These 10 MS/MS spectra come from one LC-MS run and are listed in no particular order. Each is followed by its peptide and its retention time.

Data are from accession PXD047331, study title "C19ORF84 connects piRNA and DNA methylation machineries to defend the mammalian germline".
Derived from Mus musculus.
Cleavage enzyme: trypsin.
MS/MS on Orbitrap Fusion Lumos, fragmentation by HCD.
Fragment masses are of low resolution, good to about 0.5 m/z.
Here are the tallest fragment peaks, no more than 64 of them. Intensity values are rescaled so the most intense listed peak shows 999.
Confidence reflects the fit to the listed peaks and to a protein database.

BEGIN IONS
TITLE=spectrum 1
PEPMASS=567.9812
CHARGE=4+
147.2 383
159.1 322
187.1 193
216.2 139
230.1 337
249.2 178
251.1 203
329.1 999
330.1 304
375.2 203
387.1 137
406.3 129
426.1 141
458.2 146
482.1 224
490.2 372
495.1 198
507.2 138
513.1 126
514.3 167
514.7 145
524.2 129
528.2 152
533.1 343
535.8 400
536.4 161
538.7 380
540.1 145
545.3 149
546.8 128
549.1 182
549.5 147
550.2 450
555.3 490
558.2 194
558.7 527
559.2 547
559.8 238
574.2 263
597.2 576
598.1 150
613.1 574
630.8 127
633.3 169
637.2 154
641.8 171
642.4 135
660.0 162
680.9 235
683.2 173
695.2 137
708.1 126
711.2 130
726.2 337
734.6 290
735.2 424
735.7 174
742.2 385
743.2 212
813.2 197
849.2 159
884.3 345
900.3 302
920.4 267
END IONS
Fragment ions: 159.1 (b2); 375.2 (y3); 490.2 (y4); 540.1 (b5-NH3); 574.2 (b10++); 637.2 (y5); 641.8 (y10++); 735.2 (y12++)
Candidates, best first:
  ASHM(ox)NDESVC(cam)HSNM(ox)FDSIR [very high]
RT (min): 60.7

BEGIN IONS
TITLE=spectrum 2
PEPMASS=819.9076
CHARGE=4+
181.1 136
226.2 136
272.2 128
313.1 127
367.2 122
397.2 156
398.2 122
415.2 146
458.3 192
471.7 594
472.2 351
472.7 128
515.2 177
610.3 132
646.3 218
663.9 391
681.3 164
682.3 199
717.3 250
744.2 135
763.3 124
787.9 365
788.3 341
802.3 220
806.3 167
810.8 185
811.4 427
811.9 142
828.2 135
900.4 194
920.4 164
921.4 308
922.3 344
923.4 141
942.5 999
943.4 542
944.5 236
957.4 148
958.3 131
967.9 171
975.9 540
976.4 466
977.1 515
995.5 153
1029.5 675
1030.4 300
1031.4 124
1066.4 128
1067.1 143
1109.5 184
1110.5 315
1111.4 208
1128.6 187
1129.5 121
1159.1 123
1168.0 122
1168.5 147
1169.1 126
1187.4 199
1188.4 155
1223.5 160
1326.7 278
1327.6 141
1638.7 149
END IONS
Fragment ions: 181.1 (y3++); 458.3 (y4); 471.7 (y9++); 515.2 (y10++); 610.3 (b5); 646.3 (y6); 663.9 (y13++); 681.3 (b6); 717.3 (y7); 763.3 (b13++); 810.8 (y16-H2O++ or b14-H2O++); 828.2 (b7); 942.5 (y9); 943.4 (y9 13C); 957.4 (b8); 975.9 (b17++); 1029.5 (y10); 1030.4 (y10 13C); 1066.4 (b19-NH3++ or b19-H2O++); 1110.5 (y21++); 1128.6 (y11); 1129.5 (y11 13C); 1159.1 (b21-H2O++); 1168.5 (b21++); 1187.4 (b10); 1188.4 (b10 13C); 1326.7 (y13); 1327.6 (y13 13C); 1638.7 (b14)
Candidates, best first:
  LHDDEAM(ox)ETEKPLLPSQPTVSPQASTPVSR [very high]
RT (min): 92.2

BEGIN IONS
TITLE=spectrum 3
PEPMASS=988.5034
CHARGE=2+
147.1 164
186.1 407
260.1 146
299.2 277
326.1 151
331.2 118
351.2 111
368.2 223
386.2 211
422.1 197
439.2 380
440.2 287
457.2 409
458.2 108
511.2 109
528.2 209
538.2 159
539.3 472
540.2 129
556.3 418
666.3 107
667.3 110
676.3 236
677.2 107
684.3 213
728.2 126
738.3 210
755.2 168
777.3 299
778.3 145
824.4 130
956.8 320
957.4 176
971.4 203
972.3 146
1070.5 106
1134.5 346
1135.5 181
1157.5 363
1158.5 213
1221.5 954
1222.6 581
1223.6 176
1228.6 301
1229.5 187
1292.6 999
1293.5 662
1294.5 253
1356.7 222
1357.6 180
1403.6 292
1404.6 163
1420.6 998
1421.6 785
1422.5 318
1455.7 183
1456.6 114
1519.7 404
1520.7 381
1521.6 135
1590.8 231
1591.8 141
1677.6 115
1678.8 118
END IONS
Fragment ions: 147.1 (y1); 186.1 (b2); 260.1 (y2); 299.2 (b3); 331.2 (y3); 368.2 (b4-H2O); 386.2 (b4); 439.2 (b5-H2O); 457.2 (b5); 458.2 (b5 13C); 528.2 (a6); 538.2 (b6-H2O); 539.3 (b6-NH3); 540.2 (b6-NH3 13C); 556.3 (b6); 666.3 (b7-H2O); 667.3 (b7-NH3); 676.3 (y6); 677.2 (y6 13C); 684.3 (b7); 738.3 (b8-NH3); 755.2 (b8); 777.3 (y7); 778.3 (y7 13C); 824.4 (b9-H2O); 971.4 (b10-H2O); 972.3 (b10-H2O 13C); 1134.5 (y10); 1135.5 (y10 13C); 1221.5 (y11); 1222.6 (y11 13C); 1292.6 (y12); 1293.5 (y12 13C); 1403.6 (y13-NH3); 1404.6 (y13-NH3 13C); 1420.6 (y13); 1421.6 (y13 13C); 1519.7 (y14); 1520.7 (y14 13C); 1590.8 (y15); 1591.8 (y15 13C); 1677.6 (y16); 1678.8 (y16 13C)
Candidates, best first:
  ANLSAVQASM(ox)PLTSEEALK [very high]
RT (min): 99.2

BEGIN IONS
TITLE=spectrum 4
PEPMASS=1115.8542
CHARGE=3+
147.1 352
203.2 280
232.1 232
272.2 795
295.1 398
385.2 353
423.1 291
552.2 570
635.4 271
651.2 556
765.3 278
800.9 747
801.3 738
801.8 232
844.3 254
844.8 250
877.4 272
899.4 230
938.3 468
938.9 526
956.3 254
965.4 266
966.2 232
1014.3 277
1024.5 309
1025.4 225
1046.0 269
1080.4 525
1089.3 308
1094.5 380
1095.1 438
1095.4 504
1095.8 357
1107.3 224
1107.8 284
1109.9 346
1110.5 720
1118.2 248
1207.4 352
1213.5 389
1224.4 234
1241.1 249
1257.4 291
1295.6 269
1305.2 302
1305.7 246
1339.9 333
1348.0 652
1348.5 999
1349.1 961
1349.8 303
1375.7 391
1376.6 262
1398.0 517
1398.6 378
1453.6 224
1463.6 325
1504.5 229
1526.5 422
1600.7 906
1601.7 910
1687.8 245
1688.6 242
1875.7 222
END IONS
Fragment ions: 272.2 (y2); 295.1 (b2); 385.2 (y3); 423.1 (b3); 552.2 (b4); 635.4 (y5); 651.2 (b5); 800.9 (y13++); 844.3 (y14++); 877.4 (y7); 899.4 (y23+++); 938.9 (y16++); 1024.5 (y8); 1025.4 (y8 13C); 1257.4 (b10); 1295.6 (y22-H2O++); 1348.5 (y23++); 1375.7 (y11); 1376.6 (y11 13C); 1398.0 (y24++); 1526.5 (y26++); 1600.7 (y13); 1601.7 (y13 13C); 1687.8 (y14); 1688.6 (y14 13C)
Candidates, best first:
  M(ox)M(ox)QEVSENFENVTSSPQYSTFLEHIIPR [very high]
RT (min): 139.0

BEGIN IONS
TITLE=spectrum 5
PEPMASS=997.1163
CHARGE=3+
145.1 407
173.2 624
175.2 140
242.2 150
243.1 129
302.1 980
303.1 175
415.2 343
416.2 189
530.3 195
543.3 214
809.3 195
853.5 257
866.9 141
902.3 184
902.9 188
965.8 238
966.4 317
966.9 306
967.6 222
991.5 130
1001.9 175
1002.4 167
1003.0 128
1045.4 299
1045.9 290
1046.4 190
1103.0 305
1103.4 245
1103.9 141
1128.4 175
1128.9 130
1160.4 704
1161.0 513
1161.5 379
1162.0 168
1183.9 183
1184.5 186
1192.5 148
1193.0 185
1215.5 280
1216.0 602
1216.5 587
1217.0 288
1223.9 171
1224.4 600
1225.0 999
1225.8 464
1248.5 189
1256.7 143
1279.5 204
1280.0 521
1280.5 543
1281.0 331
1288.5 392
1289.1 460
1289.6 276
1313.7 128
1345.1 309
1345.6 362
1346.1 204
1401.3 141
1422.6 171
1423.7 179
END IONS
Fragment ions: 145.1 (a2); 173.2 (b2); 175.2 (y1); 302.1 (b3); 415.2 (b4); 530.3 (y4); 543.3 (b5); 809.3 (y14++); 902.3 (y16++); 966.4 (y18++); 1001.9 (y19++); 1045.4 (y20++); 1103.0 (y21++); 1160.4 (y22++); 1224.4 (y23++); 1288.5 (y24++); 1422.6 (y12); 1423.7 (y12 13C)
Candidates, best first:
  TAELQQDDSAGAADGHGSSC(cam)QM(ox)LLNQLR [very high]
RT (min): 95.7

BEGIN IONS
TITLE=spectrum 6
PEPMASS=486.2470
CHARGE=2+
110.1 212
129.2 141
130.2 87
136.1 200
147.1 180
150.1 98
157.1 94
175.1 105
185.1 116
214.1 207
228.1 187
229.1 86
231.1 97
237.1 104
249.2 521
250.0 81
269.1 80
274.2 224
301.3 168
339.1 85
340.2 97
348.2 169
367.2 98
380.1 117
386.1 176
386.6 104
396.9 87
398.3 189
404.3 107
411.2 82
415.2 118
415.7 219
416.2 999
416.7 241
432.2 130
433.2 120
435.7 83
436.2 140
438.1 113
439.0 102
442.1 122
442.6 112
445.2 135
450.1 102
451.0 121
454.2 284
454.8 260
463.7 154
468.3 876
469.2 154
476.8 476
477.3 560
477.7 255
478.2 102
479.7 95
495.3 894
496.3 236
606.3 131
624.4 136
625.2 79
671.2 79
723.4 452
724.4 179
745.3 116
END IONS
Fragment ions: 147.1 (y1); 231.1 (b2-H2O); 249.2 (b2); 301.3 (y3); 348.2 (b3); 398.3 (y4); 435.7 (y8++); 477.3 (precursor-H2O++); 495.3 (y5); 496.3 (y5 13C); 606.3 (y6-H2O); 624.4 (y6); 671.2 (b6); 723.4 (y7); 724.4 (y7 13C)
Candidates, best first:
  TM(ox)VEPPPGK [very high]
RT (min): 48.1

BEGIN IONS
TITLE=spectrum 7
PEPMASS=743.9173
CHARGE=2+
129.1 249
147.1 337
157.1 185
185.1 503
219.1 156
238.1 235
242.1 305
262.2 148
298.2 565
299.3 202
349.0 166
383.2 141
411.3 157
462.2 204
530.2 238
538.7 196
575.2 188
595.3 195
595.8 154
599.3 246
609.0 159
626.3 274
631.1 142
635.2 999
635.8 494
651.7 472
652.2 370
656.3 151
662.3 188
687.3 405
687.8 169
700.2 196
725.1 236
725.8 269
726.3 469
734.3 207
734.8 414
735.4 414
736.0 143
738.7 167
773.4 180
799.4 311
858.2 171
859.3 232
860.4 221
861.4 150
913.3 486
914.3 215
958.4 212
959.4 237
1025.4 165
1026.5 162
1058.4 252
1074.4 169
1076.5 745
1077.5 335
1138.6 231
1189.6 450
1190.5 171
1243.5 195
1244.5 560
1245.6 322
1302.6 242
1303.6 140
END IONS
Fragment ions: 129.1 (y1-H2O); 147.1 (y1); 157.1 (a2); 185.1 (b2); 262.2 (y2); 298.2 (b3); 383.2 (a4); 411.3 (b4); 462.2 (y4); 538.7 (y9++); 575.2 (y5); 595.3 (y10++); 651.7 (y11++); 662.3 (y6); 687.3 (y12++); 734.8 (precursor-H2O++); 799.4 (y7); 913.3 (y8); 914.3 (y8 13C); 1025.4 (b9); 1076.5 (y9); 1077.5 (y9 13C); 1138.6 (b10); 1189.6 (y10); 1190.5 (y10 13C); 1302.6 (y11); 1303.6 (y11 13C)
Candidates, best first:
  IALLYNHSILSDK [very high]
RT (min): 97.4

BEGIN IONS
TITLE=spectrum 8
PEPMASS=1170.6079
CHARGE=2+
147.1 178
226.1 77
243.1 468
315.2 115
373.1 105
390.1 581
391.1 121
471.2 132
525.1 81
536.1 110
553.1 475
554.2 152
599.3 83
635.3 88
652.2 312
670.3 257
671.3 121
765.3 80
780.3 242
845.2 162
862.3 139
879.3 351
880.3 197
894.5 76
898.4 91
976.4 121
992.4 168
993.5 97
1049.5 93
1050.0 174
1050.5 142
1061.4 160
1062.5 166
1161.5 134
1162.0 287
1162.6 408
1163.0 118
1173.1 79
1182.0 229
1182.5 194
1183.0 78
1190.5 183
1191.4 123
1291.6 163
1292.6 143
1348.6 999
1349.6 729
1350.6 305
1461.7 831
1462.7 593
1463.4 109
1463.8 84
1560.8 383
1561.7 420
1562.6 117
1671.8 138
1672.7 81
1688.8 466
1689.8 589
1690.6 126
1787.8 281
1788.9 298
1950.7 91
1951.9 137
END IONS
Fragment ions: 147.1 (y1); 226.1 (b2-NH3); 243.1 (b2); 315.2 (y3); 373.1 (b3-NH3); 390.1 (b3); 391.1 (b3 13C); 471.2 (y4); 525.1 (a4); 536.1 (b4-NH3); 553.1 (b4); 554.2 (b4 13C); 599.3 (y5); 635.3 (b5-NH3); 652.2 (b5); 670.3 (y6); 671.3 (y6 13C); 780.3 (b6); 845.2 (y15++); 862.3 (b7-NH3); 879.3 (b7); 880.3 (b7 13C); 894.5 (y16++); 898.4 (y8); 976.4 (y17++); 992.4 (b8); 993.5 (b8 13C); 1049.5 (b9); 1050.0 (y18++); 1061.4 (y9); 1161.5 (precursor-H2O++); 1162.6 (precursor-NH3++); 1190.5 (y10); 1191.4 (y10 13C); 1291.6 (y11); 1292.6 (y11 13C); 1348.6 (y12); 1349.6 (y12 13C); 1461.7 (y13); 1462.7 (y13 13C); 1560.8 (y14); 1561.7 (y14 13C); 1671.8 (y15-NH3); 1672.7 (y15-NH3 13C); 1688.8 (y15); 1689.8 (y15 13C); 1787.8 (y16); 1788.9 (y16 13C)
Candidates, best first:
  NQFYVQVLGTEYEVAQRPAK [very high]
RT (min): 111.0

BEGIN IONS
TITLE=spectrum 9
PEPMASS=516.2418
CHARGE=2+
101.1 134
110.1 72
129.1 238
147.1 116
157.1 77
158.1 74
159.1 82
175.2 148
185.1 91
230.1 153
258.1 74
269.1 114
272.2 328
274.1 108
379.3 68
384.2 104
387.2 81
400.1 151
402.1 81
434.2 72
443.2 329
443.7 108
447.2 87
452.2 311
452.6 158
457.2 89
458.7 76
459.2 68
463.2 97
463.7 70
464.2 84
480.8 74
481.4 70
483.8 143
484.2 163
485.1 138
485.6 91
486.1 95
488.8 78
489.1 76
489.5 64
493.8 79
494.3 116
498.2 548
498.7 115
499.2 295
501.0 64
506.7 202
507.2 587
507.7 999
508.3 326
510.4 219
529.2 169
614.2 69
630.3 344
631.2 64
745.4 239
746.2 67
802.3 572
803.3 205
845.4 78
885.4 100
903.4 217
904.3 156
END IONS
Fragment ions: 101.1 (a2); 129.1 (b2); 157.1 (y1-H2O); 175.2 (y1); 230.1 (b3); 269.1 (b4-H2O); 272.2 (y2); 384.2 (b5-H2O); 400.1 (y3); 402.1 (b5); 443.2 (y8-H2O++); 452.2 (y8++); 507.2 (precursor-H2O++); 529.2 (y4); 614.2 (b7-H2O); 630.3 (y5); 631.2 (y5 13C); 745.4 (y6); 746.2 (y6 13C); 802.3 (y7); 803.3 (y7 13C); 885.4 (y8-H2O); 903.4 (y8); 904.3 (y8 13C)
Candidates, best first:
  GATGDTEQPR [very high]
RT (min): 38.2

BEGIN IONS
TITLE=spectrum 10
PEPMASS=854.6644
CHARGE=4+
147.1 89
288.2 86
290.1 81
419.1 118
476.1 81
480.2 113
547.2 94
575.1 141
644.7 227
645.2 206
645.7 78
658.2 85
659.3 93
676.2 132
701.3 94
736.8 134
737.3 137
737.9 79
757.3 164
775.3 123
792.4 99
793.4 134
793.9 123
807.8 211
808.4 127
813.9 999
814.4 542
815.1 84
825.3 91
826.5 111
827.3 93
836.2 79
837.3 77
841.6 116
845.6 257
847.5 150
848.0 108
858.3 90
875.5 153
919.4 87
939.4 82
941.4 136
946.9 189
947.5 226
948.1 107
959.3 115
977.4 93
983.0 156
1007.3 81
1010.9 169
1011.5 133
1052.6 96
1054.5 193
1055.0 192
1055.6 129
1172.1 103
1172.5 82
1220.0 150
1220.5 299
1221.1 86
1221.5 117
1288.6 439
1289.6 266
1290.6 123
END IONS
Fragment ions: 288.2 (y2); 290.1 (b2); 419.1 (b3); 476.1 (b4); 547.2 (a5); 575.1 (b5); 658.2 (b6-H2O); 676.2 (b6); 757.3 (b7-H2O); 775.3 (b7); 792.4 (y6); 813.9 (y23+++); 847.5 (y24+++); 858.3 (b8-H2O); 947.5 (y17++); 959.3 (b9-H2O); 977.4 (b9); 983.0 (y18++); 1007.3 (y8); 1010.9 (y19++); 1054.5 (y20++); 1172.1 (y22++); 1220.5 (y23++); 1288.6 (y11); 1289.6 (y11 13C)
Candidates, best first:
  C(cam)EEGVTVTTPSM(ox)SGAGSYLALPALTNTHHELR [very high]
RT (min): 110.9